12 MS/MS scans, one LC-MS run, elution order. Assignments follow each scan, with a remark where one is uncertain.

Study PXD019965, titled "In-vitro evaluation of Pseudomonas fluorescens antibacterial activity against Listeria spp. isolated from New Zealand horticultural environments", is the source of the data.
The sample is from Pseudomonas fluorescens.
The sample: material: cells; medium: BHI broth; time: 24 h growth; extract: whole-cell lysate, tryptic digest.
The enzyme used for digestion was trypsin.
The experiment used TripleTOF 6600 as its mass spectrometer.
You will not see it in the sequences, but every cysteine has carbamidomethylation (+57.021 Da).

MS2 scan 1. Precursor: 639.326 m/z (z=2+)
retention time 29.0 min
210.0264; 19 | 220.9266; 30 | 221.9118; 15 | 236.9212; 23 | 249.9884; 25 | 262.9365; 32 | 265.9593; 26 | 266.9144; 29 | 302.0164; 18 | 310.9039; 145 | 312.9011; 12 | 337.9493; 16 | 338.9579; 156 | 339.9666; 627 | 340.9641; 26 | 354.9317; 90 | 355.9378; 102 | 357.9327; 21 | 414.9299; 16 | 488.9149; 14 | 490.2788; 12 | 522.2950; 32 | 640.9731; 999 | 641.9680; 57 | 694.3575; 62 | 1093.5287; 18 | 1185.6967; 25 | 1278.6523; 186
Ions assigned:
ion	m/z
y9+	1093.5287
Interpretation: ALEEEHAHLTK
Confidence: toss-up

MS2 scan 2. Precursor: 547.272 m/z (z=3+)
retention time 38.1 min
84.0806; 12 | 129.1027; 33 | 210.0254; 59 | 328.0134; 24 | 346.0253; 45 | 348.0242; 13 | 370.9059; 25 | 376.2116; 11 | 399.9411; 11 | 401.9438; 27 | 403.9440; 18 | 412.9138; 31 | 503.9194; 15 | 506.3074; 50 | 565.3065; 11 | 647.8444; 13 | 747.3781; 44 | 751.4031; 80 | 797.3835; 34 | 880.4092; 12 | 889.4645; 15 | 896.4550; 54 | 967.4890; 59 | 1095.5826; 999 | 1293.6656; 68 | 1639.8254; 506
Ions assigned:
ion	m/z
y8+	889.4645
y1-H2O+	129.1027
K-NH3 immonium	84.0806
Interpretation: (pyro)-QYKNPHNGEVIETK
Confidence: toss-up

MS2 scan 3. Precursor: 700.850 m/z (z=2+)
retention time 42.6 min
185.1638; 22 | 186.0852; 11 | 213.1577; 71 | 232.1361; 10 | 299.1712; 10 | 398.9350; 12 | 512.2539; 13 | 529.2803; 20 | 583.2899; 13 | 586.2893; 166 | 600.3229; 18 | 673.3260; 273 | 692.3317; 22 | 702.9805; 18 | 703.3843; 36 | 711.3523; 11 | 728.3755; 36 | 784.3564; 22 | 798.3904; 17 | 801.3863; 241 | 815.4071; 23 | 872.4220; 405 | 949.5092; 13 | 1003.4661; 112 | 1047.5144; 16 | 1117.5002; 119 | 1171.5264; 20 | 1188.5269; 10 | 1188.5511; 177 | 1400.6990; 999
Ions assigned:
ion	m/z
y2+ +GR	232.1361
y5+ +PQE	586.2893
y6+ +S	673.3260
y7+ +Q	801.3863
y8+ +A	872.4220
y9+ +M	1003.4661
y10+ +N	1117.5002
y11+ +A	1188.5511
b2+ +VL	213.1577
b5+ +ANM	529.2803
b6+ +A	600.3229
b7+ +Q	728.3755
b8+ +S	815.4071
y7-NH3+	784.3564
y11-NH3+	1171.5264
b5-NH3+	512.2539
b6-NH3+	583.2899
b7-NH3+	711.3523
b8-NH3+	798.3904
a2+	185.1638
precursor-NH3++	692.3317
precursor+	1400.6990
int. AN	186.0852
int. LAN	299.1712
Interpretation: VLANMAQSPQEGR
Confidence: near certain
PTMs: none | Elemental formula: C57H97N19O20S

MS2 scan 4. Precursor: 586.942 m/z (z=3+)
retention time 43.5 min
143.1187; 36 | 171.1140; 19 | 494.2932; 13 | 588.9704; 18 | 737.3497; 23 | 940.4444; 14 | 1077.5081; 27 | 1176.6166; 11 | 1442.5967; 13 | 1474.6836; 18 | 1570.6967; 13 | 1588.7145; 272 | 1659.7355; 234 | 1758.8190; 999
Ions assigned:
ion	m/z
y4+	494.2932
y8+	940.4444
y9+ +H	1077.5081
y13++	737.3497
y14+ +D	1588.7145
y15+ +A	1659.7355
b2+ +VA	171.1140
y14-H2O+	1570.6967
a2+	143.1187
precursor+	1758.8190
Interpretation: VADSATHHEMADLYAK
Confidence: very likely
PTMs: none | Elemental formula: C75H115N21O26S

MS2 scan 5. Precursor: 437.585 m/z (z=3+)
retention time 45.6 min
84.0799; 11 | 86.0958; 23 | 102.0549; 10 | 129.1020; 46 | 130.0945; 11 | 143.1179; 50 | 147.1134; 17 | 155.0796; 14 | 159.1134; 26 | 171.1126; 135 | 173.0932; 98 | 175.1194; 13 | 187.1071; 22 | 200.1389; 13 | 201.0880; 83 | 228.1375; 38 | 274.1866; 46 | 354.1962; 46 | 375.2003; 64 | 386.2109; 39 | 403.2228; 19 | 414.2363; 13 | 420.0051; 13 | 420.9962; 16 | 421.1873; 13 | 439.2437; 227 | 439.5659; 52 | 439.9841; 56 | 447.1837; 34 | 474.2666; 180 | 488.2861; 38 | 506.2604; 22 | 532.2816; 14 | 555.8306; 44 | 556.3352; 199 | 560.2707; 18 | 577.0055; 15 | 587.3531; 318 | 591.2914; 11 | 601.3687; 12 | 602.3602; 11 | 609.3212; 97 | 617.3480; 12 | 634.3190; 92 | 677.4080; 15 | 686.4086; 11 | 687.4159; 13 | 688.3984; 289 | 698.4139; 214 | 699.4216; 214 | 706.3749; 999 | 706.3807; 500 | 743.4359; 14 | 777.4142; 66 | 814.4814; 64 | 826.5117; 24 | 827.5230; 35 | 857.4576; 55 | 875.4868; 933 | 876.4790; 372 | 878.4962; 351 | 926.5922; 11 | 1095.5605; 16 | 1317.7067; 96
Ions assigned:
ion	m/z
y1+ +R	175.1194
y3+ +AE	375.2003
y4+ +I	488.2861
y5+ +L	601.3687
y6+ +P	698.4139
y7+ +K	826.5117
y10++ +NAV	555.8306
b2+ +AE	201.0880
a2+	173.0932
K-NH3 immonium	84.0799
L/I immonium	86.0958
E immonium	102.0549
Interpretation: AENAVKPLIAER
Confidence: toss-up
Close rivals: AENAVKPLLAER (toss-up)

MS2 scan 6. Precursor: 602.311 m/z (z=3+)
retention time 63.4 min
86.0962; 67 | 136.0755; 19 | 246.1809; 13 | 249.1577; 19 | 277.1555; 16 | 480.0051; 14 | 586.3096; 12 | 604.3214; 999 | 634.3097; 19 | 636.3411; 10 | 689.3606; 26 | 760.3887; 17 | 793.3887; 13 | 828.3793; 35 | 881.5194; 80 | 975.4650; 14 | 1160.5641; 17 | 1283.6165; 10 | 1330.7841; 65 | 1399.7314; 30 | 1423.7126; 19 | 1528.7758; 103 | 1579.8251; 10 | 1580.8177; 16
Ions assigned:
ion	m/z
y2+ +VK	246.1809
y8+	881.5194
y13+	1399.7314
y14+ +E	1528.7758
b2+ +LY	277.1555
a2+	249.1577
int. PIRPGD	636.3411
L/I immonium	86.0962
Y immonium	136.0755
Interpretation: LYESMSNVPIRPGDVK
Confidence: very likely
PTMs: none | Elemental formula: C79H129N21O25S

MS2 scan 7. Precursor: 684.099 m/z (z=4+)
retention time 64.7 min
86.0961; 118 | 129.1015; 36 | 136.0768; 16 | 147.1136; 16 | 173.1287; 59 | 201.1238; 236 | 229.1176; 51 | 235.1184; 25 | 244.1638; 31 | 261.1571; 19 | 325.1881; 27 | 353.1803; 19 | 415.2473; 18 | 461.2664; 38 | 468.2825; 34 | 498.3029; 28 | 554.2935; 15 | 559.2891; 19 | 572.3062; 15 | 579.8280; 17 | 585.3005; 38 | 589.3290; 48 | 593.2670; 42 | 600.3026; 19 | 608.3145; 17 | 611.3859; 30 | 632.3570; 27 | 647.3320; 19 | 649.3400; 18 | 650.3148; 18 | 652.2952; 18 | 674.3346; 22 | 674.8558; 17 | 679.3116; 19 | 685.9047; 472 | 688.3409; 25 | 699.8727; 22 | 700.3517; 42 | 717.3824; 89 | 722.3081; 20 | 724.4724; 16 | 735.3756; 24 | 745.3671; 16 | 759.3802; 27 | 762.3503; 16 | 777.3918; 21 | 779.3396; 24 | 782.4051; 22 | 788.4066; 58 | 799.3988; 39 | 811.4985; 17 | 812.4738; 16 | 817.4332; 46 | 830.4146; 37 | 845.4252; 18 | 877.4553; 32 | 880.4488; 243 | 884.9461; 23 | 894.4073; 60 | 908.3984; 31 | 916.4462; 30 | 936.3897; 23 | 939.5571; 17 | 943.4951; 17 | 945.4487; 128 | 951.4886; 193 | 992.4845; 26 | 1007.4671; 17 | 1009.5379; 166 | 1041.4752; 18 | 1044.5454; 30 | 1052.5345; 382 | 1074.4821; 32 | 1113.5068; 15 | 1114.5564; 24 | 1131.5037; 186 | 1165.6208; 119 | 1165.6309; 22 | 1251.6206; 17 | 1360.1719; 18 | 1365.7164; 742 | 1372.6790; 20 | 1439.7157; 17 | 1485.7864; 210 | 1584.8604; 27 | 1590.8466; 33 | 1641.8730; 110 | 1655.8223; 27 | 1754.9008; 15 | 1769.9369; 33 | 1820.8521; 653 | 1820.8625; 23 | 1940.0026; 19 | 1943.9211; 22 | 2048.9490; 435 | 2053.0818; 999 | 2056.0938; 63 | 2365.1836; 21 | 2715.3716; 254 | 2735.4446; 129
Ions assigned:
ion	m/z
y1+ +K	147.1136
y4+ +THL	498.3029
y5+ +L	611.3859
y6+ +L	724.4724
y7+ +S	811.4985
y8+ +Q	939.5571
y12++	699.8727
y13+ +S	1485.7864
y14+ +V	1584.8604
y15+ +G	1641.8730
y17++ +DE	943.4951
y22+++	788.4066
b8+	777.3918
y1-H2O+	129.1015
y16-NH3++	877.4553
b4-H2O+	353.1803
b7-H2O+	688.3409
b8-H2O+	759.3802
b9-H2O+	830.4146
b10-H2O+	945.4487
b11-H2O+	1074.4821
b12-H2O+	1131.5037
L/I immonium	86.0961
Interpretation: EAGLPHTAADEGVSDSEKQSLLTHLK
Confidence: very likely
PTMs: none | Elemental formula: C116H189N33O43 | Source protein: Translation initiation factor IF-2 (infB, C3K259) | Residues: 26-51
Further peaks fit a co-eluting peptide: LSVYHSQTKPLVDFYQK/3 at m/z 685.03, with b2+ 201.1238, y4+ 585.3005, y6+ 799.3988, b8+ 916.4462, y8+ 1009.5379, b9+ 1044.5454

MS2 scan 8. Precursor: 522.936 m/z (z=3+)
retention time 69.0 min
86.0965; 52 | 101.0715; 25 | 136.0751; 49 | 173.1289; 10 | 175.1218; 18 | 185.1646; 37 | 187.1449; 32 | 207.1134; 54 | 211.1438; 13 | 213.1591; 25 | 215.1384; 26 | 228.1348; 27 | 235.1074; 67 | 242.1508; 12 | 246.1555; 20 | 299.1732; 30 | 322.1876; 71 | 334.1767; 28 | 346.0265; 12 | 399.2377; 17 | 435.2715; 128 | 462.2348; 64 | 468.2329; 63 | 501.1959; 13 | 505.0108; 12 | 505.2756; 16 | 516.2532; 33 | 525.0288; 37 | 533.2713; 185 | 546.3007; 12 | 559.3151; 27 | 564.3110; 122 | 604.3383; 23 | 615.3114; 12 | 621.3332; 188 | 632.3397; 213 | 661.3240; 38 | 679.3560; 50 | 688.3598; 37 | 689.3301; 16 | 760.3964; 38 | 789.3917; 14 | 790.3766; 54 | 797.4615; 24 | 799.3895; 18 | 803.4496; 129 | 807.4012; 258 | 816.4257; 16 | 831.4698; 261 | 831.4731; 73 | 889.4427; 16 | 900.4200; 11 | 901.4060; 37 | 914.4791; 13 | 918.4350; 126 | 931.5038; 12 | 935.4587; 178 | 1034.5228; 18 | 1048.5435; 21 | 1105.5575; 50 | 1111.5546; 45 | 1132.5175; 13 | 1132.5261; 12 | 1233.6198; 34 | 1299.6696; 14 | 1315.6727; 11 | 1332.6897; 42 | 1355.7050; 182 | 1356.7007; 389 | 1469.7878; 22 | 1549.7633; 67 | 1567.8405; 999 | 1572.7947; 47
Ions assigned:
ion	m/z
y2+ +FR	322.1876
y3+ +I	435.2715
y4+ +E	564.3110
y6+ +EN	807.4012
y7+ +Q	935.4587
y7++	468.2329
y8+ +V	1034.5228
y9+ +A	1105.5575
y10+ +Q	1233.6198
y11+ +V	1332.6897
b2+ +AY	235.1074
b3+ +V	334.1767
b4+ +Q	462.2348
b5+ +A	533.2713
b6+ +V	632.3397
b7+ +Q	760.3964
b8+ +E	889.4427
b10+ +NE	1132.5261
y4-H2O+	546.3007
y5-NH3+	661.3240
y6-H2O+	789.3917
y6-NH3+	790.3766
y7-NH3+	918.4350
y11-NH3+	1315.6727
b6-NH3+	615.3114
a2+	207.1134
a5+	505.2756
int. VQA	299.1732
int. QENE	501.1959
L/I immonium	86.0965
Q immonium	101.0715
Y immonium	136.0751
Interpretation: AYVQAVQENEIFR
Confidence: near certain
PTMs: none | Elemental formula: C70H107N19O22

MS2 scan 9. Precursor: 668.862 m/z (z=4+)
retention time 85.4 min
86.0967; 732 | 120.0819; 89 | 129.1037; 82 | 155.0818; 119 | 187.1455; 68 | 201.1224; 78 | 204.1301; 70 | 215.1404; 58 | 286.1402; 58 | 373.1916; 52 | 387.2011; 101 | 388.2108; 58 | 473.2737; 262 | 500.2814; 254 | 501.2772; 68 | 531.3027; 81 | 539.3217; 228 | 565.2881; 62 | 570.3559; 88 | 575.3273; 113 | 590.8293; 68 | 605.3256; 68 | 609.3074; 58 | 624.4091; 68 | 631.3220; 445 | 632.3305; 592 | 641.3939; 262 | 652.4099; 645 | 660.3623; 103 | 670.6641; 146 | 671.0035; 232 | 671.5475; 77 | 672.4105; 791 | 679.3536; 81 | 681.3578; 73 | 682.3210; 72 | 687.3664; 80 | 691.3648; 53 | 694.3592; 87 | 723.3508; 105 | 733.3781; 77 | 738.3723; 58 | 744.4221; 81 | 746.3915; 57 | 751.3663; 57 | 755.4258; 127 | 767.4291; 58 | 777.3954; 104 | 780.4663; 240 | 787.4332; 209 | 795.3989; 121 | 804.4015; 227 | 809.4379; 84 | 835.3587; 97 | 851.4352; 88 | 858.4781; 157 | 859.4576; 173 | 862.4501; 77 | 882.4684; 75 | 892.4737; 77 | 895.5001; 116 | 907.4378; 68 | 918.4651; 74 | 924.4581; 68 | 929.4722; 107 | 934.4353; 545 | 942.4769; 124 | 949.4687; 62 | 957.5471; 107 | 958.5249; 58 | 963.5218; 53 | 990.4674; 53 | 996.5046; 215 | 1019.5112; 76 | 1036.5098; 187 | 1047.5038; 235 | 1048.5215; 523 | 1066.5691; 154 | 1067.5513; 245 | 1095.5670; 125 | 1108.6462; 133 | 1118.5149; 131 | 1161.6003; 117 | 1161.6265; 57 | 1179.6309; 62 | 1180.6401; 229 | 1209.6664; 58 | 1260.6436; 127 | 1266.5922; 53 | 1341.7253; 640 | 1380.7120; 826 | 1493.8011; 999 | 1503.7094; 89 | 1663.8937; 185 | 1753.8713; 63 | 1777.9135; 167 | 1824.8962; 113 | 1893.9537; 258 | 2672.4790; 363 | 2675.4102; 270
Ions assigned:
ion	m/z
y2+ +GK	204.1301
y5+ +VVE	531.3027
y7+ +HV	767.4291
y9+ +DN	996.5046
y10+ +V	1095.5670
y13+ +GDL	1380.7120
y14+ +I	1493.8011
y16+ +GL	1663.8937
y17+ +N	1777.9135
y20++ +IQD	1067.5513
b2+ +TI	215.1404
b5+ +RPA	539.3217
b6+ +I	652.4099
b7+ +Q	780.4663
b8+ +D	895.5001
b10+ +NG	1066.5691
b11+ +L	1179.6309
b11-H2O+	1161.6265
a2+	187.1455
int. IGD	286.1402
L/I immonium	86.0967
Interpretation: TIRPAIQDNGLIGDLVDNHVVVEGK
Confidence: near certain
PTMs: none | Elemental formula: C116H194N34O38

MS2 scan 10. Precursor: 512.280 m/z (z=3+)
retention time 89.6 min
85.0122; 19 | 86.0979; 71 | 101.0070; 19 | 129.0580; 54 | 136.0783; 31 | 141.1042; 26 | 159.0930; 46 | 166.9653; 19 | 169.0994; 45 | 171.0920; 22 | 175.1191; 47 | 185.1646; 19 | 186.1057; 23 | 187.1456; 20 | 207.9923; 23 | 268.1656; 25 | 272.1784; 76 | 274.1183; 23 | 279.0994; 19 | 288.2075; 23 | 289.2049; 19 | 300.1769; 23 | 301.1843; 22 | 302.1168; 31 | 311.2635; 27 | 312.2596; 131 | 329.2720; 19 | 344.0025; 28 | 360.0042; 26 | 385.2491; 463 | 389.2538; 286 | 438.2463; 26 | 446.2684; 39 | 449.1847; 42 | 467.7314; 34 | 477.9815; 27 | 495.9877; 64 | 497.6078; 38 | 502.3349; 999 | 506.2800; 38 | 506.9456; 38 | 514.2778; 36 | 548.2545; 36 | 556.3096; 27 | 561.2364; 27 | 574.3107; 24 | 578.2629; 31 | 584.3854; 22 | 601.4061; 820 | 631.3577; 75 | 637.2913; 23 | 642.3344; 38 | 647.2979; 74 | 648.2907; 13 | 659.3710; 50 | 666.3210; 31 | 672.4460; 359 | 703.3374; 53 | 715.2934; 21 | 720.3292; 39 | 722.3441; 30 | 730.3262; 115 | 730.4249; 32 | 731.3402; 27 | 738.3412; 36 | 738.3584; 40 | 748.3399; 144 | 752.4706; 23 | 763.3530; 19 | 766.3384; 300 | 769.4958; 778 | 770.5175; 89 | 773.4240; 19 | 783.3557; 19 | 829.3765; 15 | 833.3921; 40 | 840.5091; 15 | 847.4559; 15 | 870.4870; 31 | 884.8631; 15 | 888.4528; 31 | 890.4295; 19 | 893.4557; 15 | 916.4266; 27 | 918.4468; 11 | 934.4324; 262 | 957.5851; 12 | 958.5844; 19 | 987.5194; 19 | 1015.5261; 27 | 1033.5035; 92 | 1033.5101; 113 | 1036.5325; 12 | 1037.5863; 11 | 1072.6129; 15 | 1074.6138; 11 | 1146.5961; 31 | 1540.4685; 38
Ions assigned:
ion	m/z
y1+ +R	175.1191
y2+ +L	288.2075
y3+ +T	389.2538
y4+ +L	502.3349
y5+ +V	601.4061
y6+ +A	672.4460
y7+ +P	769.4958
y7++	385.2491
y9+ +ST	957.5851
y10+ +D	1072.6129
b4+	578.2629
b6+ +ST	766.3384
b8+ +PA	934.4324
b9+ +V	1033.5035
b10+ +L	1146.5961
y5-NH3+	584.3854
y7-NH3+	752.4706
b6-H2O+	748.3399
b8-H2O+	916.4266
a2+	272.1784
precursor-H2O+++	506.2800
int. PA-CO	141.1042
int. PA	169.0994
int. PAV	268.1656
int. YD	279.0994
L/I immonium	86.0979
Y immonium	136.0783
W immonium	159.0930
Interpretation: WLYDSTPAVLTLR
Confidence: very likely
Close rivals: WIYDSTPAVLTLR (long shot)
PTMs: none | Elemental formula: C72H111N17O20

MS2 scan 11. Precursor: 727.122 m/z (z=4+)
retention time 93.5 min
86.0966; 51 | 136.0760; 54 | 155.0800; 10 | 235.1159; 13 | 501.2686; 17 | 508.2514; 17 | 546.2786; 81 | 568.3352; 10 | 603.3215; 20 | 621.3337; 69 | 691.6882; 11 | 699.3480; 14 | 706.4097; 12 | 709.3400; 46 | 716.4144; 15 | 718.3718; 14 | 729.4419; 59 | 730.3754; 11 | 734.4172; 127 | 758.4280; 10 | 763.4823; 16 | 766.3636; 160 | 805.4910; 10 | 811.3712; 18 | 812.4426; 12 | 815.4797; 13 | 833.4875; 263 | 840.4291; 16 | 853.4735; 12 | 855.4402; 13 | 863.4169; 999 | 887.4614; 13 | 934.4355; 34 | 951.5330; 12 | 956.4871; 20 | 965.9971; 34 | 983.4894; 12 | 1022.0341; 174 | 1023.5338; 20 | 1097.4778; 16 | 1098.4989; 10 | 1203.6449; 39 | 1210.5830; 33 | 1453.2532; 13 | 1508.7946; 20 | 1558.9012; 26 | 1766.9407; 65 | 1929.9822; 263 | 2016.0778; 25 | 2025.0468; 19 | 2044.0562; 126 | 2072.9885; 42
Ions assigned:
ion	m/z
y4+	546.2786
y5+ +Y	709.3400
y6+ +G	766.3636
y7+ +P	863.4169
y18+	2072.9885
b5+	508.2514
b6+ +L	621.3337
b7+ +L	734.4172
b8+ +V	833.4875
b12+	1203.6449
b18+	1929.9822
b19++ +L	1022.0341
b6-H2O+	603.3215
b7-H2O+	716.4144
b8-H2O+	815.4797
b18-H2O++	956.4871
b19-H2O+	2025.0468
a8+	805.4910
int. PG	155.0800
L/I immonium	86.0966
Y immonium	136.0760
Interpretation: EGIHALLVPSADPHLSEYLPGYWQGR
Confidence: very likely
PTMs: none | Elemental formula: C134H197N35O38

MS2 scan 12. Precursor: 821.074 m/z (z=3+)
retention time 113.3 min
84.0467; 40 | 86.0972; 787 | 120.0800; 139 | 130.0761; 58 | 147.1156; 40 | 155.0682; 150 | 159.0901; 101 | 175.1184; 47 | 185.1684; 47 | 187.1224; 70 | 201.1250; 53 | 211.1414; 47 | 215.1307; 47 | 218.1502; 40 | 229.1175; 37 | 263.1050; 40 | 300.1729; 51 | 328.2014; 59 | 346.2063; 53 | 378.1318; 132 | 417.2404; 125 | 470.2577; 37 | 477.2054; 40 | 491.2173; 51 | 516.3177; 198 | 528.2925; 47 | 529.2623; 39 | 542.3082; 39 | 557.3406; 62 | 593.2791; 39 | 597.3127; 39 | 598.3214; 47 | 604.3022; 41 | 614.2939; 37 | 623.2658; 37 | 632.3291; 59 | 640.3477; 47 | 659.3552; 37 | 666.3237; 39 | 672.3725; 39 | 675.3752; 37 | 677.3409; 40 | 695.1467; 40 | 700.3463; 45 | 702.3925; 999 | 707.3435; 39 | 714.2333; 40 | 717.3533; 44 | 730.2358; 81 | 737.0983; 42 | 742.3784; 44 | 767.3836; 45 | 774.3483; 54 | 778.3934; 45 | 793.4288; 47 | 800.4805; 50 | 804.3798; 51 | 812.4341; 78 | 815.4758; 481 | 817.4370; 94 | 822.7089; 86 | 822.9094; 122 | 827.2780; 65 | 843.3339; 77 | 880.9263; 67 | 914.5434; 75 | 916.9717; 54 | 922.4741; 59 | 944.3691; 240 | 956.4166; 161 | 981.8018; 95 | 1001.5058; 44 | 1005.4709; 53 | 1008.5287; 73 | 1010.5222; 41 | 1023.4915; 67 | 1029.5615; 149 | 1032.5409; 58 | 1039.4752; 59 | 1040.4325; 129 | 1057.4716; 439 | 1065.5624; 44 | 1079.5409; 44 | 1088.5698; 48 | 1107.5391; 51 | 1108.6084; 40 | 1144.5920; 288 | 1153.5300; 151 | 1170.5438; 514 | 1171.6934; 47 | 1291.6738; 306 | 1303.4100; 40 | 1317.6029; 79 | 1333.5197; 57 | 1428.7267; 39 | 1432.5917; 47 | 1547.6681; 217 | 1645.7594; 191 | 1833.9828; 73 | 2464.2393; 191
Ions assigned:
ion	m/z
y1+ +K	147.1156
y2+ +A	218.1502
y3+ +Q	346.2063
y4+ +A	417.2404
y5+ +V	516.3177
y6+ +W	702.3925
y7+ +L	815.4758
y8+ +V	914.5434
y9+ +D	1029.5615
y10+ +D	1144.5920
y11+ +F	1291.6738
b8+	944.3691
b9+ +L	1057.4716
b10+ +L	1170.5438
b11+ +F	1317.6029
b13+ +DD	1547.6681
y2-NH3+	201.1250
b9-NH3+	1040.4325
b10-NH3+	1153.5300
int. FDD	378.1318
L/I immonium	86.0972
F immonium	120.0800
W immonium	159.0901
Interpretation: LTPNNCDELLFDDVLWVAQAK
Confidence: near certain
PTMs: only the fixed ones | Elemental formula: C110H169N27O35S